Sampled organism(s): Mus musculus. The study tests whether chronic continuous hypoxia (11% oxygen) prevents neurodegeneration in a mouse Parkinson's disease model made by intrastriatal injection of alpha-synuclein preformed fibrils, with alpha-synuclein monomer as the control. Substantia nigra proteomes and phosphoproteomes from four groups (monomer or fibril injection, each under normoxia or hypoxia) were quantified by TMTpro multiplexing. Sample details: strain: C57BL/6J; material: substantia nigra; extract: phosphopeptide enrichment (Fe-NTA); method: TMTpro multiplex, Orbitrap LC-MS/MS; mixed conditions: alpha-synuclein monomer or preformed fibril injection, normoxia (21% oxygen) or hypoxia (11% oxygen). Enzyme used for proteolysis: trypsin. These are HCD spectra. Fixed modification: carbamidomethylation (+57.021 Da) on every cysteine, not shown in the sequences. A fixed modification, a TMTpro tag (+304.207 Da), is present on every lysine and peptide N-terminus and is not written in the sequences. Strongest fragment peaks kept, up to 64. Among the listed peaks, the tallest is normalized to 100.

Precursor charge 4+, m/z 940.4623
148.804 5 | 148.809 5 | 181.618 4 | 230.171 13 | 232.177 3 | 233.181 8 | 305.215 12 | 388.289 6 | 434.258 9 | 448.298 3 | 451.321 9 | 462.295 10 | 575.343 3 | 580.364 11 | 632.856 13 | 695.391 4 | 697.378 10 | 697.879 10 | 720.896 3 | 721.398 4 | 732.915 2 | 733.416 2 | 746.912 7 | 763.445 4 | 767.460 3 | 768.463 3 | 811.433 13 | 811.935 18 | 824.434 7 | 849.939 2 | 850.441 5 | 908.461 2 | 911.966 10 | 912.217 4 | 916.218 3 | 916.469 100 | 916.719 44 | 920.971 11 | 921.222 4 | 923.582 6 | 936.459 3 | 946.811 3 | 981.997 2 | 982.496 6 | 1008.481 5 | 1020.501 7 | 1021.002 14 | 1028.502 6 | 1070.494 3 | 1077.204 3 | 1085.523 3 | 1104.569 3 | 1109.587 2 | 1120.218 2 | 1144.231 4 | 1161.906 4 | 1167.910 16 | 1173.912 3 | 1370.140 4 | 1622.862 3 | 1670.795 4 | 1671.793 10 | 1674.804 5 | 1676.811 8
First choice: EGKPEDEVEPEDEEKS[Phospho]DEDEK
ID confidence: 99%
Other candidates: none found
Formula: C131[13C]28H253N28[15N]8O64P; Monoisotopic mass: 3757.8089 Da; Precursor mass error: +3.0 ppm; Cleavages seen: 12 of 20; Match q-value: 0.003; Order not shown by the fragments: G2-K3, P4-E5, P10-D12, E13-D17
Explained peaks:
305.215	whole tag
434.258	b1
451.321	y1
462.295	b3++
575.343	b5++
580.364	y2
632.856	b6++
695.391	y3
697.378	b7++
697.879	b7++ 13C
720.896	y7-H3PO4++
721.398	y7-H3PO4++ 13C
746.912	b8++
811.433	b9++
811.935	b9++ 13C
824.434	y4
849.939	y9-H3PO4++
923.582	b3
981.997	b12++
1008.481	y6-H3PO4
1020.501	y12-H3PO4++
1021.002	y12-H3PO4++ 13C